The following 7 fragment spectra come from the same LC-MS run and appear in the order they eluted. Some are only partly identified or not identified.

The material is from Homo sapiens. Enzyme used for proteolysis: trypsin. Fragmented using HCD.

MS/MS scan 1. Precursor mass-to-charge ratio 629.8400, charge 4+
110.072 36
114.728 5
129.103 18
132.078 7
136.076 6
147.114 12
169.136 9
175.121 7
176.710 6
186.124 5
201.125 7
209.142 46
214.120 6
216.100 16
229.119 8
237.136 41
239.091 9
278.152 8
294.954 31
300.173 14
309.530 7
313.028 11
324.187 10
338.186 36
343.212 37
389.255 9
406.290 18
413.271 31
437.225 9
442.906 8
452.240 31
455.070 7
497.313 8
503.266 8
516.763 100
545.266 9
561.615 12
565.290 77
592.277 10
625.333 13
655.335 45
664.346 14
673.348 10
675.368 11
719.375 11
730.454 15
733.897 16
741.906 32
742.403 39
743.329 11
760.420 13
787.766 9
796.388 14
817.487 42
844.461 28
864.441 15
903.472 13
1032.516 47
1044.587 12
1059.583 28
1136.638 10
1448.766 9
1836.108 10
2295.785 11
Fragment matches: 129.103 is y1-H2O; 625.333 is p-H2O(4+); 147.114 is y1
Proposed sequence: IEKEGMQ[Deamidated]LISEKPETEAVVKEK, toss-up, 60%
Observed mass: 2515.331 Da

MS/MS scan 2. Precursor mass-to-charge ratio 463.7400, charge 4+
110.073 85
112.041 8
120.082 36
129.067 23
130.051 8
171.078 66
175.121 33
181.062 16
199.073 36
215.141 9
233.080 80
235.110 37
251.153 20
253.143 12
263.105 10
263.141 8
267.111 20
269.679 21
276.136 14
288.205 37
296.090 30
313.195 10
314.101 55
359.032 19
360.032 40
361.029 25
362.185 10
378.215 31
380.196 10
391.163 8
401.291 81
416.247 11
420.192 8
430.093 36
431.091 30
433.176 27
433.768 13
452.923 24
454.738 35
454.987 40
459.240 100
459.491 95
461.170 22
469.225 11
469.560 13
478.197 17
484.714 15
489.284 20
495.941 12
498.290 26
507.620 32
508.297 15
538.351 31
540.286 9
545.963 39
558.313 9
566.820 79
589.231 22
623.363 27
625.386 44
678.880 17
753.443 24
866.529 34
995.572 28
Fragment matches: 459.240 is p-H2O(4+); 459.491 is p-NH3(4+); 110.073 is H immonium; 401.291 is y3; 566.820 is y9(2+); 314.101 is b3-H2O; 625.386 is y5; 545.963 is y13(3+); 288.205 is y2; 235.110 is internal-DF-CO; 120.082 is F immonium; 199.073 is b2-H2O; 866.529 is y7; 175.121 is y1; 507.620 is y12(3+); 538.351 is y4; 378.215 is y9(3+); 995.572 is y8; 623.363 is y10(2+); 498.290 is y8(2+); 753.443 is y6; 589.231 is b5-H2O; 461.170 is b4-H2O; 269.679 is y4(2+); 489.284 is y8-H2O(2+); 267.111 is internal-HE; 251.153 is internal-LH; 678.880 is y11-NH3(2+); 478.197 is internal-SDFQ; 484.714 is b8-H2O(2+); 276.136 is internal-FQ; 433.768 is y7(2+); 380.196 is internal-LHE; 362.185 is internal-LHE-H2O; 263.105 is internal-DF; 313.195 is y5(2+); 391.163 is internal-DFQ; 420.192 is b7-H2O(2+); 130.051 is b1
Proposed sequence: [Acetyl]-SSDFQLHELQSHLLR, very likely, 90%
Protein: Polyunsaturated fatty acid lipoxygenase ALOX15 (ALOX15, P16050)
Observed mass: 1850.931 Da

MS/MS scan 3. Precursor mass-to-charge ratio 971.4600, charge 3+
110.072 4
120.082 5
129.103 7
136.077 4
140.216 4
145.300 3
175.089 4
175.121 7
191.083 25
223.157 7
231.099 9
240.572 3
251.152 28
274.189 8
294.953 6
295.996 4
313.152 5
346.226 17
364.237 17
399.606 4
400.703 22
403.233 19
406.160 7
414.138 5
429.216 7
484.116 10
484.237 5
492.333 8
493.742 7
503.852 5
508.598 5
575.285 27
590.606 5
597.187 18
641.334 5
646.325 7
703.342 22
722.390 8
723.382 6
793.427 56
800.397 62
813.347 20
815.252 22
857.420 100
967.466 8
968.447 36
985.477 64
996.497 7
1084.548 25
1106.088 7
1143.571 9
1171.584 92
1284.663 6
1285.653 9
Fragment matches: 857.420 is y9; 1171.584 is y12; 985.477 is y10; 800.397 is y8; 968.447 is y10-NH3; 251.152 is b2; 575.285 is y5; 1084.548 is y11; 400.703 is y8(2+); 703.342 is y7; 403.233 is y3; 364.237 is b3; 346.226 is b3-H2O; 967.466 is y10-H2O; 274.189 is y2; 646.325 is y6; 223.157 is a2; 429.216 is y9(2+); 175.121 is y1; 1284.663 is y13; 484.237 is y10-H2O(2+); 120.082 is F immonium; 110.072 is H immonium
Proposed sequence: HLLK[Acetyl]DDAWFC[Carbamidomethyl]NWISVQGPGAGDEVR, likely, 80% / [Acetyl]-HLLKDDAWFC[Carbamidomethyl]NWISVQGPGAGDEVR, long shot, 10%
These differ only in where the modification sits.
Protein: Polyunsaturated fatty acid lipoxygenase ALOX15 (ALOX15, P16050)
Observed mass: 2911.358 Da

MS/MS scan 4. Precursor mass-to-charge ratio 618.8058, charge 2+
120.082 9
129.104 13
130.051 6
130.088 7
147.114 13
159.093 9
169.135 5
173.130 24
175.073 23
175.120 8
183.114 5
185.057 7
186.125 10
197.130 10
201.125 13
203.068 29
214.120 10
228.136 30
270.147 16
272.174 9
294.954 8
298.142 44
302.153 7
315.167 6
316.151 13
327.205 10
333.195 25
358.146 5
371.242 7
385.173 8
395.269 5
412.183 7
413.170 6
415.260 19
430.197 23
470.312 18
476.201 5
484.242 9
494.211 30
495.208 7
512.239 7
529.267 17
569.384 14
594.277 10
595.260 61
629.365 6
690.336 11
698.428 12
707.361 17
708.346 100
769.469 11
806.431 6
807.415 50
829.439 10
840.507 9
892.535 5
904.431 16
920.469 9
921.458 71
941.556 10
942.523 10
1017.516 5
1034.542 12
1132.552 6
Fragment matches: 921.458 is y7; 298.142 is b3-H2O; 203.068 is b2; 333.195 is y2; 175.073 is a2; 707.361 is y5; 904.431 is y7-NH3; 129.104 is y1-H2O; 316.151 is b3; 147.114 is y1; 1034.542 is y8; 690.336 is y5-NH3; 594.277 is y4; 159.093 is W immonium; 130.088 is y1-NH3; 512.239 is b5-H2O; 185.057 is b2-H2O; 806.431 is y6; 413.170 is b4-H2O; 1017.516 is y8-NH3; 476.201 is y3-NH3
Proposed sequence: DSLN[Deamidated]VLTC[Carbamidomethyl]WK, near certain, 98%
Protein: Polyunsaturated fatty acid lipoxygenase ALOX15 (ALOX15, P16050)
Observed mass: 1235.597 Da

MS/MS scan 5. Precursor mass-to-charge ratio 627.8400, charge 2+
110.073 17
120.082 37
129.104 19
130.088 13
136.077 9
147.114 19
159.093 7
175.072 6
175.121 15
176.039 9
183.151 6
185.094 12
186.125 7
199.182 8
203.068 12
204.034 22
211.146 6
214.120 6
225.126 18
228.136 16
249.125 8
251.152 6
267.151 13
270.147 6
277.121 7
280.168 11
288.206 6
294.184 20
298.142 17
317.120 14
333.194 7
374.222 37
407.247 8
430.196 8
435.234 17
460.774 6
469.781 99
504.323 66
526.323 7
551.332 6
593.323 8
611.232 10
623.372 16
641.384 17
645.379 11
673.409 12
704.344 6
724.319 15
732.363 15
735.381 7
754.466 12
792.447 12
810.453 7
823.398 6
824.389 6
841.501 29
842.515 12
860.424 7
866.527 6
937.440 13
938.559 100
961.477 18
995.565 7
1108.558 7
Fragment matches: 938.559 is y8; 469.781 is y8(2+); 504.323 is y4; 120.082 is F immonium; 841.501 is y7; 294.184 is y2; 129.104 is y1-H2O; 147.114 is y1; 110.073 is H immonium; 641.384 is y5; 130.088 is y1-NH3; 754.466 is y6; 185.094 is internal-PS; 645.379 is internal-PSIHPI; 526.323 is y9(2+); 211.146 is internal-LP; 460.774 is y8-H2O(2+); 183.151 is internal-LP-CO; 251.152 is internal-IH
Proposed sequence: [Carbamyl]-C[Carbamidomethyl]LPSIHPIFK, near certain, 99%
Protein: Polyunsaturated fatty acid lipoxygenase ALOX15 (ALOX15, P16050)
Observed mass: 1253.665 Da

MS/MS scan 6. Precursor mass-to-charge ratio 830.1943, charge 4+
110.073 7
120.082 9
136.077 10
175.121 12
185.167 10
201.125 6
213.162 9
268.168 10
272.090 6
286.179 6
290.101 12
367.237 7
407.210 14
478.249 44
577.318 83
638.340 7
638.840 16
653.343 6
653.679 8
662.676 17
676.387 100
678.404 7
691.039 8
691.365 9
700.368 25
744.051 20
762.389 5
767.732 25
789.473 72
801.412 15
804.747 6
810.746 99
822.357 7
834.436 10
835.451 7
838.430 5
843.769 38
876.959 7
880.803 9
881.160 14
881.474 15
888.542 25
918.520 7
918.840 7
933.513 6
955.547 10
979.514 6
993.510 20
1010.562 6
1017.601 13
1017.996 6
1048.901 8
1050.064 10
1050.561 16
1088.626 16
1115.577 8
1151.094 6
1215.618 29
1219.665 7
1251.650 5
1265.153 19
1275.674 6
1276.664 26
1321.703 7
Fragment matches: 676.387 is y6; 810.746 is b21(3+); 577.318 is y5; 789.473 is y7; 478.249 is y4; 843.769 is b22(3+); 1215.618 is b21(2+); 700.368 is b18(3+); 767.732 is b20(3+); 888.542 is y8; 744.051 is b19(3+); 993.510 is b17(2+); 1265.153 is b22(2+); 662.676 is b17(3+); 1088.626 is y10; 407.210 is y3; 290.101 is b3; 175.121 is y1; 185.167 is internal-VI-CO; 213.162 is internal-VI; 120.082 is F immonium; 1115.577 is b19(2+); 1219.665 is y11; 918.520 is y24(3+); 1321.703 is b23(2+); 110.073 is H immonium; 272.090 is b3-H2O; 1151.094 is b20(2+)
Proposed sequence: SSDFQLHELQSHLLRGHLMAEVIVVATMR, near certain, 99%
Protein: Polyunsaturated fatty acid lipoxygenase ALOX15 (ALOX15, P16050)
Observed mass: 3316.748 Da

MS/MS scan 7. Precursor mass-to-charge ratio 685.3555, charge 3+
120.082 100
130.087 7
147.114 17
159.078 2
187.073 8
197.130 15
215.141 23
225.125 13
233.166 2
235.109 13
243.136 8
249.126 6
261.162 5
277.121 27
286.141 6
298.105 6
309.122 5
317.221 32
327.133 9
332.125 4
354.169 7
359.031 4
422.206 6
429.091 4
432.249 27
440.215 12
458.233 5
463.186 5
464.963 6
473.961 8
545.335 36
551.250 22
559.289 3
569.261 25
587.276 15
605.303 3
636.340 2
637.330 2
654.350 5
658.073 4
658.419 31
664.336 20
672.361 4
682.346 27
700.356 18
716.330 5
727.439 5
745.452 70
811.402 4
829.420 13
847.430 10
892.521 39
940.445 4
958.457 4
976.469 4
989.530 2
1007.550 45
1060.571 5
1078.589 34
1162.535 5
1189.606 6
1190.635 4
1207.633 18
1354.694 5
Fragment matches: 120.082 is F immonium; 745.452 is y7; 1007.550 is y9; 892.521 is y8; 545.335 is y5; 1078.589 is y10; 317.221 is y3; 658.419 is y6; 682.346 is b7-H2O; 277.121 is internal-FE; 432.249 is y4; 569.261 is b6-H2O; 215.141 is a2; 1207.633 is y11; 700.356 is b7; 147.114 is y1; 587.276 is b6; 225.125 is b2-H2O; 829.420 is b8-H2O; 235.109 is internal-FS; 847.430 is b8; 187.073 is internal-EG; 243.136 is b2; 354.169 is b3-H2O; 130.087 is y1-NH3; 286.141 is internal-LDG; 249.126 is internal-FE-CO; 1060.571 is y10-H2O; 1162.535 is b11; 261.162 is internal-LF; 463.186 is internal-FEAD; 1354.694 is y12; 727.439 is y7-H2O; 672.361 is a7; 958.457 is b9-H2O; 976.469 is b9; 233.166 is internal-LF-CO; 989.530 is y9-H2O; 159.078 is internal-GT
Proposed sequence: ELEGGTLFEADFSLLDGIK, near certain, 99%
Protein: Polyunsaturated fatty acid lipoxygenase ALOX15 (ALOX15, P16050)
Observed mass: 2053.045 Da